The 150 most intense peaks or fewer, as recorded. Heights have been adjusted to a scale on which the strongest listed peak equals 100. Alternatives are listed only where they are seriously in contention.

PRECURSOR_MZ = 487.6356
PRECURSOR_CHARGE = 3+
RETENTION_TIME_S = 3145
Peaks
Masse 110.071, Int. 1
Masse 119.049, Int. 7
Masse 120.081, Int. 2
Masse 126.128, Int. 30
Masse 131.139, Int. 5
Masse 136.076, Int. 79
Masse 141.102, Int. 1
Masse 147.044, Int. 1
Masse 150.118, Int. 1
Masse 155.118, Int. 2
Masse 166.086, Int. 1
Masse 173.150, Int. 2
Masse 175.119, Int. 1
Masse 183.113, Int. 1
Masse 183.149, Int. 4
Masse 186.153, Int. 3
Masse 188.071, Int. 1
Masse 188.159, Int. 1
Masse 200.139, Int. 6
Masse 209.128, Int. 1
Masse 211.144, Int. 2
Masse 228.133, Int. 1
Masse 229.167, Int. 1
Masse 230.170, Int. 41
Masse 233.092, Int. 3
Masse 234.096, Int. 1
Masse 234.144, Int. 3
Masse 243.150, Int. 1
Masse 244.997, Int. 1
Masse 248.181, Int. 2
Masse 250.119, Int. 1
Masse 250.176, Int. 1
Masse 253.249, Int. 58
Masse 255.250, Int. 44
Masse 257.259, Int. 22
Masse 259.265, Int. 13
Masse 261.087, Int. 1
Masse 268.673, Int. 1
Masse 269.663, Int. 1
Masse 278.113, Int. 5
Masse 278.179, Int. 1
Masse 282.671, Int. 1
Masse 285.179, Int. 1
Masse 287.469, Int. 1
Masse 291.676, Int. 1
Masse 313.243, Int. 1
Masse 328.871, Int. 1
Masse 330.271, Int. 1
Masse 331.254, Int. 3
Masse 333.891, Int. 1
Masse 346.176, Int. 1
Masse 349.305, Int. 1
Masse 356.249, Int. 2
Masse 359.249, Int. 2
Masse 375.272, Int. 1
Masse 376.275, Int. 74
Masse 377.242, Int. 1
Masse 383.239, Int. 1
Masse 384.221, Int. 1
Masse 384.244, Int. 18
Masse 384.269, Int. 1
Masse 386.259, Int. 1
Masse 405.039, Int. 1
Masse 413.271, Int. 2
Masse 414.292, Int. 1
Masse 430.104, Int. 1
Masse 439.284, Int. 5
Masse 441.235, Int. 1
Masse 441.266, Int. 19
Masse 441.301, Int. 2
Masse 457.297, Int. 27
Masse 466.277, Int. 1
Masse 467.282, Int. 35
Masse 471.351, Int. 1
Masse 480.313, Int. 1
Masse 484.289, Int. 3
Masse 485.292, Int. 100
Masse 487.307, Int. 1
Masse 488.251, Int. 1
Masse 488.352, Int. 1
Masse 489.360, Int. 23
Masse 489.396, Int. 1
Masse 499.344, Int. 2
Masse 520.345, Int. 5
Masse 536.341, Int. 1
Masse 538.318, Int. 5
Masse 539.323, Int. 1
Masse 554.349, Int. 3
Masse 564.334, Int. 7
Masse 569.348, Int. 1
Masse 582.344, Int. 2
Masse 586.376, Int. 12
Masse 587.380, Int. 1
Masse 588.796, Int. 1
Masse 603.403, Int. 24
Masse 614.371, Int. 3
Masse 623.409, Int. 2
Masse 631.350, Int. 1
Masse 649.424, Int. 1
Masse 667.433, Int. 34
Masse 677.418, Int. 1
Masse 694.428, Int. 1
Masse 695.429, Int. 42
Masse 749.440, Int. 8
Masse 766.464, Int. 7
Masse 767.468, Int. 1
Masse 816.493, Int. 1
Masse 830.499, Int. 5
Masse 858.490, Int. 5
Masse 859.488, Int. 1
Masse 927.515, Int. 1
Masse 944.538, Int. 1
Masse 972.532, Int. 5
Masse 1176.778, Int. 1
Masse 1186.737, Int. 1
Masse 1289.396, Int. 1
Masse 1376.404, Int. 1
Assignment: (+229.16)-PGTPLYNIK(+229.16)
Confidence in the match: confident, 99%
Intensity explained: 70% | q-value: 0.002 | Observed mass: 1459.885 Da
Fragment annotation:
tag reporter	126.128
tag reporter	131.139
imm. Y	136.076
int PL-CO	183.149
int NI-CO	200.139
int PL	211.144
int NI	228.133
cleaved tag	230.170
int YN-CO	250.119
int YN	278.113
a2	356.249
y1-NH3	359.249
y1	376.275
b2	384.244
a3	457.297
b3-H2O	467.282
y2-H2O	471.351
b3	485.292
int PLYN	488.251
y2	489.360
a4	554.349
b4-H2O	564.334
b4	582.344
y3-NH3	586.376
y3-NH3 13C	587.380
y3	603.403
a5	667.433
b5-H2O	677.418
b5	695.429
y4-NH3	749.440
y4	766.464
y4 13C	767.468
a6	830.499
b6	858.490
b6 13C	859.488
a7	944.538
b7	972.532

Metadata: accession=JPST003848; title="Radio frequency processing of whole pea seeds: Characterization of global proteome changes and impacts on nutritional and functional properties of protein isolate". The sample originates from Lathyrus oleraceus subsp. oleraceus. Experimental condition: material: seed protein isolate. The protease used was trypsin. The mass spectrometer used for acquisition was Q Exactive.